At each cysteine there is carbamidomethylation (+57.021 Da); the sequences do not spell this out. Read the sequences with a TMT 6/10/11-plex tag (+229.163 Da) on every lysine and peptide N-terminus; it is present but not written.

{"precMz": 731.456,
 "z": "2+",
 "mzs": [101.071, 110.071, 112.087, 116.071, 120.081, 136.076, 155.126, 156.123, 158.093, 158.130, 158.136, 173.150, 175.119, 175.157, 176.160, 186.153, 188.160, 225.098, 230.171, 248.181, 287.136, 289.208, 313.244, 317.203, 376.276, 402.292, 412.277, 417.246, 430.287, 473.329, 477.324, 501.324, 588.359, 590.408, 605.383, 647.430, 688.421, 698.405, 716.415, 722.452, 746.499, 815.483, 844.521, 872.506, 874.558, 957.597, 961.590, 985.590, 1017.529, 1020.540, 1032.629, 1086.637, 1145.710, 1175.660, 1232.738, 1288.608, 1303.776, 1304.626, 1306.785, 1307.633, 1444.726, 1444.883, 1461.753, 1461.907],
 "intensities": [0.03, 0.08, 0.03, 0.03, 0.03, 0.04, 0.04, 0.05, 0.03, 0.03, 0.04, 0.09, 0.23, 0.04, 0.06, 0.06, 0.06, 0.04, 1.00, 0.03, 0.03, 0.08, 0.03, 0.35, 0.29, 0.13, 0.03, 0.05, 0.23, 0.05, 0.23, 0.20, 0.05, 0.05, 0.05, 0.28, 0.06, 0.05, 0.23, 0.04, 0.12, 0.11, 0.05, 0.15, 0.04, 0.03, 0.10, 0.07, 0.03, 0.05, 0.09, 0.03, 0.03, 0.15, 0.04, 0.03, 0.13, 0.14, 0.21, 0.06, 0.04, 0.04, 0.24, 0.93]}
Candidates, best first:
* SIASQVGITK	secure, 99%
Elemental formula: C59[13C]8H118N14[15N]2O19
Cleavages seen: 9 of 9
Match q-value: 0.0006
Protein: Copper-transporting ATPase 1 (ATP7A, Q04656)
Protein's organism: Homo sapiens
Observed mass: 1460.897 Da
Order taken from the database: none
Assignments: {"y1": 376.28, "y2": 477.32, "y3": 590.41, "y4": 647.43, "y5": 746.50, "y6": 874.56, "y7": 961.59, "y8": 1032.63, "y9": 1145.71, "b1": 317.20, "b2": 430.29, "b3": 501.32, "b4": 588.36, "b5": 716.42, "b6": 815.48, "b7": 872.51, "b8": 985.59, "b9": 1086.64, "b2-18": 412.28, "b5-18": 698.41, "a1": 289.21, "a2": 402.29, "a3": 473.33, "a5": 688.42, "a8": 957.60, "precursor-18^2": 722.45, "precursor": 1461.91, "int(ASQ)": 287.14, "imm Q": 101.07, "tag ion": 230.17}

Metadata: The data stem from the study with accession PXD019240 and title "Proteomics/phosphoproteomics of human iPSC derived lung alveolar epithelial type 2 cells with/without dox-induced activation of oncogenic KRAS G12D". The sample was sourced from Homo sapiens. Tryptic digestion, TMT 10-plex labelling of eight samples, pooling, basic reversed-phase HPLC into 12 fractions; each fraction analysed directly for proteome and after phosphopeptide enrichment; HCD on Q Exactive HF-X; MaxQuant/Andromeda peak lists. Conditions of this sample: strain: iPSC line with NKX2-1 GFP and SFTPC tdTomato reporters; material: iPSC-derived alveolar epithelial type 2 cells; genotype: doxycycline-inducible KRAS G12D in AAVS1; extract: whole proteome; tmt mix: doxycycline vs vehicle. Peptides were produced with trypsin as the protease. Acquisition instrument: Q Exactive HF-X. Where isotope peaks gave a fragment's charge, it was converted to its singly charged m/z.